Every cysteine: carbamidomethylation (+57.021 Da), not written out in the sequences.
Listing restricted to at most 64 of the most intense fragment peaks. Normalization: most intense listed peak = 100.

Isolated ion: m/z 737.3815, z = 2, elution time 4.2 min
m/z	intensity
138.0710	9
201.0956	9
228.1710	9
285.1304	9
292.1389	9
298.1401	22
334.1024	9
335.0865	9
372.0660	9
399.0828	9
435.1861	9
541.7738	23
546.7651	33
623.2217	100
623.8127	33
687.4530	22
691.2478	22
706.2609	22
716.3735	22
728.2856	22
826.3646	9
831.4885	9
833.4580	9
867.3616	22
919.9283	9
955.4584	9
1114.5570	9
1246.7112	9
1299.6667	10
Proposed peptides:
1. VKGPHPTNPGENAR | 90%
Modifications: none; Elemental formula: C62H100N22O20; Calculated mass: 1472.7484 Da; Precursor error: +0.0 ppm; Share of listed intensity explained: 14%; Backbone bonds with an ion: 5 of 13; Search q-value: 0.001
Assigned peaks:
138.0710	9	?
201.0956	9	?
228.1710	9	b2
285.1304	9	?
292.1389	9	?
298.1401	22	?
334.1024	9	?
335.0865	9	?
372.0660	9	?
399.0828	9	?
435.1861	9	?
541.7738	23	?
546.7651	33	y10 2+
623.2217	100	?
623.8127	33	?
687.4530	22	?
691.2478	22	?
706.2609	22	?
716.3735	22	?
728.2856	22	?
826.3646	9	?
831.4885	9	?
833.4580	9	?
867.3616	22	?
919.9283	9	?
955.4584	9	y9
1114.5570	9	b11
1246.7112	9	?
1299.6667	10	b13

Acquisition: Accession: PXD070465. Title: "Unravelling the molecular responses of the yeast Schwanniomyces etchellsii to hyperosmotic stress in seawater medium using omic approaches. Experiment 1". Recorded for this sample: organism: Schwanniomyces etchellsii; strain: CECT 11406; material: yeast cells. Proteolysis: trypsin. Instrument for these spectra: TripleTOF 6600+.